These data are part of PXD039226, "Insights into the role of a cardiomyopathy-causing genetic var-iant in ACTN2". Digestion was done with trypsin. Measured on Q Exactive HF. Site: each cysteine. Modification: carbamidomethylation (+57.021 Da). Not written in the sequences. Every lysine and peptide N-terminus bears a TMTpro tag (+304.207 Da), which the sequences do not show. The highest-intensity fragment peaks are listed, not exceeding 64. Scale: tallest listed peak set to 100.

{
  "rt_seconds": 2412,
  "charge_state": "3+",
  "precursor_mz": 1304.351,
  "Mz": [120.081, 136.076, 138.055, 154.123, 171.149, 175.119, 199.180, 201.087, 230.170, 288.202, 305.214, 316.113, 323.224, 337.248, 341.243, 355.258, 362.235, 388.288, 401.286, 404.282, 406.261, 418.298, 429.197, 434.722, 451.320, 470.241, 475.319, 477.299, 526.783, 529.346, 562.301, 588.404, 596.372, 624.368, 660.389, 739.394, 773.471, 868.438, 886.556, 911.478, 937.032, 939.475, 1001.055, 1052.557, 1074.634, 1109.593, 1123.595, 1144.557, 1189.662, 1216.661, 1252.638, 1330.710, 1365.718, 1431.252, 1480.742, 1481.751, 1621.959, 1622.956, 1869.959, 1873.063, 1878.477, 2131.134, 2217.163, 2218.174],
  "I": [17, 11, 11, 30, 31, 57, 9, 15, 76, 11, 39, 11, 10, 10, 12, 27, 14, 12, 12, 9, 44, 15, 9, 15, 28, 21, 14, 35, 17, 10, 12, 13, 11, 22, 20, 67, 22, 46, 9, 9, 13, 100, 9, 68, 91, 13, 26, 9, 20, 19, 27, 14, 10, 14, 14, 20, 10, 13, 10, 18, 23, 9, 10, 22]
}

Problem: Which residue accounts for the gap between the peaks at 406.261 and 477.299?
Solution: That is a gap of 71.038, so it matches alanine (A) (residue mass 71.037).

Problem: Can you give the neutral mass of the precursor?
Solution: In daltons, 3910.031, from (m/z − 1.00728) × 3.

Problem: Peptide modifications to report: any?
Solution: Nope.

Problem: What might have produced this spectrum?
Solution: TAFDEAIAELDTLSEESYKDSTLIMQLLR
How sure: 99%

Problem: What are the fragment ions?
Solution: b6 939.475 | y9 1074.634 | b7 1052.557 | b4 739.394 | y1 175.119 | b5 868.438 | b1 406.261 | cleaved tag 305.214 | b2 477.299 | b9 1252.638 | b8 1123.595 | y16 isotope 2218.174 | b3 624.368 | y6 773.471 | y5 660.389 | y10 1189.662 | b11 isotope 1481.751 | F immonium 120.081 | int EA 201.087 | b11 1480.742 | y11 isotope 1622.956 | y3 401.286 | int DEA 316.113 | Y immonium 136.076 | y2 288.202 | a3 596.372 | b10 1365.718 | y16 2217.163 | y4 529.346 | y11 1621.959 | y14 2+ 1001.055 | a6 911.478 | y7 886.556 | int DEAI 429.197

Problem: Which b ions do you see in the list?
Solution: b1, b2, b3, b4, b5, b6, b7, b8, b9, b10 and b11.

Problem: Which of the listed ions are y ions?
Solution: y1, y2, y3, y4, y5, y6, y7, y9, y10, y11, y14 and y16.

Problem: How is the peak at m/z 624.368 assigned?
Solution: The peak at m/z 624.368 is the ion b3, which here means the first 3 residues (TAF), charge 1+.